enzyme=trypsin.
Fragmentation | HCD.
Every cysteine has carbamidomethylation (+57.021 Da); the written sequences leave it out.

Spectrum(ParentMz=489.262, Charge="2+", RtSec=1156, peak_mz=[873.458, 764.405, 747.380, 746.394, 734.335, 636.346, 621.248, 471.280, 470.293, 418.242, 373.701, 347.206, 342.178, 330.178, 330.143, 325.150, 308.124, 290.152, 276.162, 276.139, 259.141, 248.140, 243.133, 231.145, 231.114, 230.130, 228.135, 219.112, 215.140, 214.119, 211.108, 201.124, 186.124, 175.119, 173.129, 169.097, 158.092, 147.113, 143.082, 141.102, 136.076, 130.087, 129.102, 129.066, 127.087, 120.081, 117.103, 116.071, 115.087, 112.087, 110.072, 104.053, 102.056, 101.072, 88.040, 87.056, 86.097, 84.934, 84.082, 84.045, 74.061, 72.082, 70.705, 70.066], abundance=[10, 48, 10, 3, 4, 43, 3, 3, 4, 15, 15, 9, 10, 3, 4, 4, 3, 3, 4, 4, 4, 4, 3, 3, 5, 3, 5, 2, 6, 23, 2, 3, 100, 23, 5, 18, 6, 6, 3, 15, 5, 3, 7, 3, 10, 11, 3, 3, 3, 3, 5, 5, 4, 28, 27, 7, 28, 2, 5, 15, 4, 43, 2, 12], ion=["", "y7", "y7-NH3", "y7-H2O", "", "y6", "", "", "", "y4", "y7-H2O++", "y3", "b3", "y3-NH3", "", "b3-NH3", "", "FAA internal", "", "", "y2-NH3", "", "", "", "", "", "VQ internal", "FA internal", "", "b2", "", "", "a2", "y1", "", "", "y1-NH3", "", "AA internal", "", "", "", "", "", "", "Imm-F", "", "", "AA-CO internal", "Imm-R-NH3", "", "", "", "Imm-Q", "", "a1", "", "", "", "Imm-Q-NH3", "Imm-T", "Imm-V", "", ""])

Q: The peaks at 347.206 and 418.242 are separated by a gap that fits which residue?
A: The two peaks differ by 71.036; this matches alanine (A), residue mass 71.037.

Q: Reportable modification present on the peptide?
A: The answer is no.

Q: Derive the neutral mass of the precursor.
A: The calculation (m/z − 1.00728) × 2 returns 976.509 Da.

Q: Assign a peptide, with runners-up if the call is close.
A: NVQFAAATR, probability 99%

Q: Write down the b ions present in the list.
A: b2 and b3.